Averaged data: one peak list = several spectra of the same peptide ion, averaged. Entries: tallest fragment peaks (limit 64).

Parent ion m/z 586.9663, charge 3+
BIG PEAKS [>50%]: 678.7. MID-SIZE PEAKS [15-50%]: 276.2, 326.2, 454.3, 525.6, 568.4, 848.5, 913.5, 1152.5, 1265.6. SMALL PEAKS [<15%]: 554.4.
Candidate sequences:
#1 AFGQVAAHEAM(ox)ALGIEK, low
Peaks accounted for:
  848.5 y8+
  678.7 y13++
  276.2 y2+ or b3+

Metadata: The analysed material came from Escherichia coli. The fragments were produced by HCD. Fragment m/z values are accurate only to about 0.5.